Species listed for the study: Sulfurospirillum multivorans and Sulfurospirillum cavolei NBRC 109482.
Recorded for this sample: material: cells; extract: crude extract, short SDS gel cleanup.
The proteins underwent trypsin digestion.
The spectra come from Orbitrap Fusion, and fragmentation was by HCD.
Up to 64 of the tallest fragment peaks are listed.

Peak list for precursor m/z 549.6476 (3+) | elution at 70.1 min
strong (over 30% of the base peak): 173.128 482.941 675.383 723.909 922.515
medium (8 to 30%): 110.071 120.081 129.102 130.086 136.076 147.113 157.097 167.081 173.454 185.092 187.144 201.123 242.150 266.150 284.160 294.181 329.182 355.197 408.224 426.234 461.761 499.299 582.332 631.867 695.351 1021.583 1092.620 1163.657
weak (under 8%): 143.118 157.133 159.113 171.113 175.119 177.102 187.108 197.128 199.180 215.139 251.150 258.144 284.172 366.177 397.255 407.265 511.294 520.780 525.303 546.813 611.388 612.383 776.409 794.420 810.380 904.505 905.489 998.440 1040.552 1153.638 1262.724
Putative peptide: SLPSVAAVPFRDIFK
Confidence in the match: very strong, 99%
Formula: C78H123N19O20
Monoisotopic mass: 1645.9192 Da
Error: +1.1 ppm
Matched intensity: 77%
Bonds covered: 10 of 14
Precursor neutral mass: 1645.921 Da
What each peak is:
  147.113 y1
  294.181 y2
  407.265 y3
  922.515 y7
  461.761 y7++
  1021.583 y8
  511.294 y8++
  1092.620 y9
  546.813 y9++
  1163.657 y10
  582.332 y10++
  1262.724 y11
  631.867 y11++
  675.383 y12++
  723.909 y13++
  482.941 y13+++
  201.123 b2
  129.102 y1-H2O
  130.086 y1-NH3
  904.505 y7-H2O
  905.489 y7-NH3
  173.128 a2
  143.118 internal VA-CO
  157.097 internal PS-CO
  159.113 internal SV-CO
  167.081 internal PS-H2O
  171.113 internal VA
  185.092 internal PS
  187.108 internal SV
  197.128 internal VP
  242.150 internal VAA
  258.144 internal SVA
  266.150 internal PSV-H2O
  284.160 internal PSV
  329.182 internal SVAA
  355.197 internal PSVA
  426.234 internal PSVAA
  525.303 internal PSVAAV
  776.409 internal PFRDIF
  120.081 Imm-F